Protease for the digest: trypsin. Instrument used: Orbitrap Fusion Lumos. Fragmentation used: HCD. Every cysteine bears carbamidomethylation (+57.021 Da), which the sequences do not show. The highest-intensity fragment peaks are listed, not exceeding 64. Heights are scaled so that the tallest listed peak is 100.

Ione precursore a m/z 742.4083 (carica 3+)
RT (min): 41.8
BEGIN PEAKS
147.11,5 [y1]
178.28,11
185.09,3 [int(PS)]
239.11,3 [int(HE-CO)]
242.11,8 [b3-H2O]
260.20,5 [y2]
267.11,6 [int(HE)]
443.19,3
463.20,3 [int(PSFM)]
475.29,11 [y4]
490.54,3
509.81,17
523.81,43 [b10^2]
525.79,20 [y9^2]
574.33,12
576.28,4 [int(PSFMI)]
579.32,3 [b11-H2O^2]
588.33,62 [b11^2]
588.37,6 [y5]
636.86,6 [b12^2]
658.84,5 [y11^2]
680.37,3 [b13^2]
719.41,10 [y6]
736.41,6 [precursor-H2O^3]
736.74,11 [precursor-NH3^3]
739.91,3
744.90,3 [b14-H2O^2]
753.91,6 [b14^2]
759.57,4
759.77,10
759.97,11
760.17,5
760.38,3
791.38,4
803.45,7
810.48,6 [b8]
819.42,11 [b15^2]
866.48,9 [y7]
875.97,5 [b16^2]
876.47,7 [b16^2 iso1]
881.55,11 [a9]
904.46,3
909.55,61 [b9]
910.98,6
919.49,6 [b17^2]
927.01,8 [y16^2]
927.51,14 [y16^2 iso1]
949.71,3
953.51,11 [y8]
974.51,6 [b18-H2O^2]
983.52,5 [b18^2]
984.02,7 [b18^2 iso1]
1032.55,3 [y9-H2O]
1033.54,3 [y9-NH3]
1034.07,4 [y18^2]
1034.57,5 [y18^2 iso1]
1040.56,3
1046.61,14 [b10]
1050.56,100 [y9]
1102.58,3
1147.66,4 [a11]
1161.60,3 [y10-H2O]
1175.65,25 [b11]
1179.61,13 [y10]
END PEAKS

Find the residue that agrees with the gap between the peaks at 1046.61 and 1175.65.
They sit 129.04 apart, and that matches glutamate (E) (residue mass 129.04).

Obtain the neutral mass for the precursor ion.
Computed: 2224.203 Da. Method: (m/z − 1.00728) × 3.

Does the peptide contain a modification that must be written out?
Negative.

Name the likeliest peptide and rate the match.
GTTLPRIAVHEPSFMISQLK (99%)

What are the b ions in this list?
b8, b9, b10, b11, b12, b13, b14, b15, b16, b17 and b18.

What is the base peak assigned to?
m/z 1050.56 is assigned as y9, that is, the last 9 residues (PSFMISQLK), charge 1+.

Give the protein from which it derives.
Stromal interaction molecule 2 (STIM2, Q9P246, Homo sapiens), residues 165 to 184.